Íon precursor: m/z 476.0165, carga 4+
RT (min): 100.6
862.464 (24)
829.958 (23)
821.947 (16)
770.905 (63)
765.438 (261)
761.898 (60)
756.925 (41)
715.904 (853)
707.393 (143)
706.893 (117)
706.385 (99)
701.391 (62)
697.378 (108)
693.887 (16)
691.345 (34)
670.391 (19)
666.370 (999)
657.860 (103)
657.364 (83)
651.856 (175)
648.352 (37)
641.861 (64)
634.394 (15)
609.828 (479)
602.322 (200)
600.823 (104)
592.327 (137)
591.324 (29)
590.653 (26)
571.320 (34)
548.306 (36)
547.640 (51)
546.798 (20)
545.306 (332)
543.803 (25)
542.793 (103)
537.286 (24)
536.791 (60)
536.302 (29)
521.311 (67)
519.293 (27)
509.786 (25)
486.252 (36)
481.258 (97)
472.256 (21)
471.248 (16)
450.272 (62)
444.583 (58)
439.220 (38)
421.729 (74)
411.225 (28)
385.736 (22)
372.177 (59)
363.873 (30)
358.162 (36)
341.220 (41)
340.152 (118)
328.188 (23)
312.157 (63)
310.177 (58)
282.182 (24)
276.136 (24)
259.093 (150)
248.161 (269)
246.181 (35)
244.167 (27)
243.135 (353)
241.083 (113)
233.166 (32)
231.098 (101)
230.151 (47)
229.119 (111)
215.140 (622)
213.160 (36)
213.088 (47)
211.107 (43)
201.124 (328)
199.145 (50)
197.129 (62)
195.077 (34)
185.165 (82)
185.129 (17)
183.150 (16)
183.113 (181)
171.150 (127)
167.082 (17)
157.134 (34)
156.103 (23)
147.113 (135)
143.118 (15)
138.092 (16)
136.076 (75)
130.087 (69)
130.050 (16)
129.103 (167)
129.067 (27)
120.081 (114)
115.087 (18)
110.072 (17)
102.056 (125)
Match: IEEVVLEARTIERN[+0.9840]TK 0.99
Calculated monoisotopic mass: 1900.0266 Da
Precursor error: +5.4 ppm
Protein's organism: Homo sapiens
Neutral mass: 1900.037 Da
Order not shown by the fragments: I1-E2, T10-E12, R13-N14
Peak annotations: 102.056 is immonium E, 129.103 is y1-H2O, 130.087 is y1-NH3, 147.113 is y1, 171.150 is internal VV-CO, 185.165 is internal VL-CO, 199.145 is internal VV, 201.124 is internal EV-CO, 211.107 is internal EV-H2O, 213.160 is internal VL, 215.140 is a2, 229.119 is internal EV, 230.151 is y2-H2O, 231.098 is internal EE-CO, 241.083 is internal EE-H2O, 243.135 is b2, 248.161 is y2, 259.093 is internal EE, 310.177 is internal EVV-H2O, 328.188 is internal EVV, 340.152 is internal EEV-H2O, 358.162 is internal EEV, 363.873 is y9+++, 372.177 is b3, 444.583 is y11+++, 471.248 is b4, 509.786 is y8++, 519.293 is y4, 536.302 is y9-H2O++, 536.791 is y9-NH3++, 545.306 is y9++, 600.823 is y10-H2O++, 609.828 is y10++, 657.364 is y11-H2O++, 657.860 is y11-NH3++, 666.370 is y11++, 706.893 is y12-H2O++, 707.393 is y12-NH3++, 715.904 is y12++, 756.925 is y13-NH3++, 765.438 is y13++, 829.958 is y14++, 862.464 is y7

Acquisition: Organism(s): Homo sapiens. Conditions of this sample: method: Q Exactive, LC-MS/MS. Protease for the digest: trypsin. Method used for fragmentation: HCD.